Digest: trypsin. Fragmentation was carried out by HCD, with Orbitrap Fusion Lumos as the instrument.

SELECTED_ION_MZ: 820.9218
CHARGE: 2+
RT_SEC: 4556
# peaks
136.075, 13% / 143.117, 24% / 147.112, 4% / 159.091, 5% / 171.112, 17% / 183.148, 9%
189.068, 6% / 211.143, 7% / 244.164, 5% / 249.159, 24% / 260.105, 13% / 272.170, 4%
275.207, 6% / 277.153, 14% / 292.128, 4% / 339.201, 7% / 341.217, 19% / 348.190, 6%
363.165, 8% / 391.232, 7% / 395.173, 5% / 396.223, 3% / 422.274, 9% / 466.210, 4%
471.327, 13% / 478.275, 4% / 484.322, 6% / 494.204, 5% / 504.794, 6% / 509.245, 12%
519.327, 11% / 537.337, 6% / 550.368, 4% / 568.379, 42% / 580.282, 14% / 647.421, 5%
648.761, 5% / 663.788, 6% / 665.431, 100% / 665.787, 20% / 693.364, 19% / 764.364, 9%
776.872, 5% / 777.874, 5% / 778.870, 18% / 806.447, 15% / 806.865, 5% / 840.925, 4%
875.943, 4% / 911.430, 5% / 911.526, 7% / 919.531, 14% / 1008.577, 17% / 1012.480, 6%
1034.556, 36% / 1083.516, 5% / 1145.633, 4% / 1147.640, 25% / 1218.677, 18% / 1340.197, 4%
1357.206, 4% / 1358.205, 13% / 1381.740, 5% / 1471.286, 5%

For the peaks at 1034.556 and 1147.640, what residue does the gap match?
A gap of 113.084 fits leucine or isoleucine (L/I), residue mass 113.084.

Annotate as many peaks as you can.
136.075 (Y immonium) | 189.068 (b2) | 260.105 (b3) | 292.128 (int. GAY) | 348.190 (int. YAI) | 363.165 (int. GAYA) | 466.210 (a5) | 494.204 (b5) | 509.245 (y5) | 580.282 (y6) | 693.364 (y7) | 806.447 (y8) | 919.531 (y9) | 1034.556 (y10) | 1147.640 (y11) | 1218.677 (y12) | 1381.740 (y13)

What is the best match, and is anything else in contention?
MGAYAIDLLLAGYGGR
Certainty: 99%

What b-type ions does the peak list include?
b2, b3 and b5.

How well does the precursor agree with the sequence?
The calculated m/z comes out at 820.9269, for an error of -6.2 ppm.

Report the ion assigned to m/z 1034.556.
The peak at m/z 1034.556 is the ion y10, which here means the last 10 residues (DLLLAGYGGR), charge 1+.